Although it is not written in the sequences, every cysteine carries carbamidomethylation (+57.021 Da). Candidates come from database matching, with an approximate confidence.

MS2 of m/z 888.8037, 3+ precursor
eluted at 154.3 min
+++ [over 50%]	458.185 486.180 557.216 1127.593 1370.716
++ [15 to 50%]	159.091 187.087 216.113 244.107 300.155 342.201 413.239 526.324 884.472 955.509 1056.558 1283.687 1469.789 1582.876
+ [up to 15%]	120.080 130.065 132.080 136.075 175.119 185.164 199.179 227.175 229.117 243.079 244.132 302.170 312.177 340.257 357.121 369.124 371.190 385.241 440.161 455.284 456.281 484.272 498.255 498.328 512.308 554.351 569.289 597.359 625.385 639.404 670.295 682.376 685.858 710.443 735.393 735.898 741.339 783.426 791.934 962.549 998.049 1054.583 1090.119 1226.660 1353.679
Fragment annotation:
175.12  y1 +R
312.18  y2 +H
498.26  y3 +W
569.29  y4 +A
682.38  y5 +L
783.43  y6 +T
884.47  y7 +T
955.51  y8 +A
1056.56  y9 +T
1127.59  y10 +A
1226.66  y11 +V
1283.69  y12 +G
1370.72  y13 +S
685.86  y13 2+
1469.79  y14 +V
735.39  y14 2+
1582.88  y15 +L
791.93  y15 2+
998.05  y19 2+
1054.58  y20 2+ +L
1090.12  y21 2+ +A
243.08  b2 +(pyro)-QM
486.18  b4 +GW
557.22  b5 +A
670.30  b6 +L
741.34  b7 +A
1353.68  y13-NH3
458.19  a4
199.18  int(LL-CO)
216.11  int(GW-CO)
227.18  int(LL)
229.12  int(DL)
244.11  int(GW)
300.16  int(LAD)
340.26  int(LLL)
342.20  int(DLL)
371.19  int(ALAD)
413.24  int(LADL)
455.28  int(DLLL)
159.09  imm W
735.90  y14 2+ isotope
Top hit: (pyro)-QMGWALADLLLVSGVATATTLAWHR
Estimated probability: 99%
Chemical formula: C122H190N32O33S
Precursor error: -0.0 ppm
Intensity explained: 84%
Bond coverage: 20 of 24
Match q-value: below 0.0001
Organism: Mus musculus
Neutral mass: 2663.389 Da
Order not shown by the fragments: Q1-M2, G3-W4, D8-L10

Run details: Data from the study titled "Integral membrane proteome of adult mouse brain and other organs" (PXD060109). The sample was prepared from Mus musculus. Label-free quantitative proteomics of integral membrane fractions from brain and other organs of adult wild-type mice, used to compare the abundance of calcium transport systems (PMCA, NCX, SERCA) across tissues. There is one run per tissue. The sample: genotype: wild type; material: intestine; extract: integral membrane fraction (carbonate-extracted); time: adult. Enzyme: trypsin.